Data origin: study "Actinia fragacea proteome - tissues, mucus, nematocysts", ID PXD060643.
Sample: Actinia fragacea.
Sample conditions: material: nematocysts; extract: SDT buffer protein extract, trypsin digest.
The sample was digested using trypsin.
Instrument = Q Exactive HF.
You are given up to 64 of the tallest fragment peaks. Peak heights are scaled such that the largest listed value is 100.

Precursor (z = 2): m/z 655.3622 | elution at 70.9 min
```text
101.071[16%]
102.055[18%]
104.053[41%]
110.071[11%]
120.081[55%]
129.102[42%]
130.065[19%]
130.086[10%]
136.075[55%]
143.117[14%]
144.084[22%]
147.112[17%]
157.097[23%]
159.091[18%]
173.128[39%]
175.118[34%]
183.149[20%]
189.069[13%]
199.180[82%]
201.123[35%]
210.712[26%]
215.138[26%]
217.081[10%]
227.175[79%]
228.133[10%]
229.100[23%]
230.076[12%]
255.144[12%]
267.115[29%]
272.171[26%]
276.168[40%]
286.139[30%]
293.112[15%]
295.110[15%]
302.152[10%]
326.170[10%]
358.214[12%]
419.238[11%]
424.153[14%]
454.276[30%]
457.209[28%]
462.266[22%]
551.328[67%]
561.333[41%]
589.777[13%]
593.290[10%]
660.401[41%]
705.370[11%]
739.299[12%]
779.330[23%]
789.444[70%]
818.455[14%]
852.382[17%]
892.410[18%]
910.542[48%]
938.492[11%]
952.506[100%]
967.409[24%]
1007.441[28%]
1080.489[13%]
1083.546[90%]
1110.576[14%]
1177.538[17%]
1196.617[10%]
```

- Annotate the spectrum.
  y1 = 175.118 | y4 = 462.266 | y5 = 561.333 | y6 = 660.401 | y7 = 789.444 | y8 = 952.506 | y9 = 1083.546 | b2 = 227.175 | b3 = 358.214 | a2 = 199.180 | internal-MYE = 424.153 | imm(E) = 102.055 | imm(M) = 104.053 | imm(Y) = 136.075

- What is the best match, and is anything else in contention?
  LLMYEVVSSLR
Probability: 0.99
Runners-up: none

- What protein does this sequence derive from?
  Uncharacterized protein LOC116304766 (LOC116304766, A0A6P8IU15, Actinia tenebrosa), residues 173 to 183.

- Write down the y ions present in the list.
  y1, y4, y5, y6, y7, y8 and y9.

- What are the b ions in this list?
  b2 and b3.